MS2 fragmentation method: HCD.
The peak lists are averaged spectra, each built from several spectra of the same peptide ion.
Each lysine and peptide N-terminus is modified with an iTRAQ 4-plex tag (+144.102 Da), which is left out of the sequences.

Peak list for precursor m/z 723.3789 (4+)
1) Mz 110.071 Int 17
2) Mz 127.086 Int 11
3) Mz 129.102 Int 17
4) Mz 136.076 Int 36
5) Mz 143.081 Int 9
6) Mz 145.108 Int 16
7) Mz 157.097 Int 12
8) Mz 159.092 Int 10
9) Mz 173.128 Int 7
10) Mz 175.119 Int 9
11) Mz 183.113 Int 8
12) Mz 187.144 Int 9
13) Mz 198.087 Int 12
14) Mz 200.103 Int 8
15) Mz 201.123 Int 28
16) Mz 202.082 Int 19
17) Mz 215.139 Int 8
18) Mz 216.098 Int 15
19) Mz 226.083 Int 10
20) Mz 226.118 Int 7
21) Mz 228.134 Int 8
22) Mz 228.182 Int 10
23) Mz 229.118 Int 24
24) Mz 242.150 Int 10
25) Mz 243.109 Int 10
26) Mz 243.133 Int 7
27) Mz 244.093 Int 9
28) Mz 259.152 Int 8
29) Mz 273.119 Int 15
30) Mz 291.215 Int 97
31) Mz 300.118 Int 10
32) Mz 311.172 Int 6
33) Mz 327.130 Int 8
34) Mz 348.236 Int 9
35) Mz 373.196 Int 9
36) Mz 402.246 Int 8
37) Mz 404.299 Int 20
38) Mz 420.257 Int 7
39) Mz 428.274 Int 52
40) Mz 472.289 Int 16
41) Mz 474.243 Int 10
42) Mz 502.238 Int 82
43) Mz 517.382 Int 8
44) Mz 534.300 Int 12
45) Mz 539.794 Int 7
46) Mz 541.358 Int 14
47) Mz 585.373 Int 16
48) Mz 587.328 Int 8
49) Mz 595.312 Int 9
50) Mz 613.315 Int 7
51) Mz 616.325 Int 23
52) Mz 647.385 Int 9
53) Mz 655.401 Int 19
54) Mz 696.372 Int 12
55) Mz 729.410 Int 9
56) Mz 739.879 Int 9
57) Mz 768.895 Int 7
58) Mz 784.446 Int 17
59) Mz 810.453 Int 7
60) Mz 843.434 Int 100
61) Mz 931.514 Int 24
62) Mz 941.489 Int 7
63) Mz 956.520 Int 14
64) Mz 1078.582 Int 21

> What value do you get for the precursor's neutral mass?
The calculation (m/z − 1.00728) × 4 returns 2889.486 Da.

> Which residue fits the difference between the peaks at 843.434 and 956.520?
The match is leucine or isoleucine (L/I): gap 113.086, residue mass 113.084.

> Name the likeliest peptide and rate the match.
NNEIIDIQNTLSNAQFFENLHK
Certainty: 99%

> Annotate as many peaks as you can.
Imm-H (110.071) | tag ion (145.108) | int. LS-CO (173.128) | int. LS-H2O (183.113) | int. TL-CO (187.144) | int. NT-H2O (198.087) | int. AQ (200.103) | int. LS (201.123) | int. SN (202.082) | int. TL (215.139) | int. NT (216.098) | int. NE-H2O (226.083) | int. NL (228.134) | int. ID (229.118) | int. IQ (242.150) | int. QN (243.109) | int. EI (243.133) | int. NE (244.093) | b1 (259.152) | int. SNA (273.119) | y1 (291.215) | b2 (373.196) | y2 (428.274) | a3 (474.243) | b3 (502.238) | y7++ (539.794) | y3 (541.358) | y8-NH3++ (595.312) | y4 (655.401) | y11++ (739.879) | y5 (784.446) | b6 (843.434) | y6 (931.514) | b7 (956.520) | y7 (1078.582)

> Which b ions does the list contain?
b1, b2, b3, b6 and b7.

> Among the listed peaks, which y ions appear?
y1, y2, y3, y4, y5, y6, y7 and y11.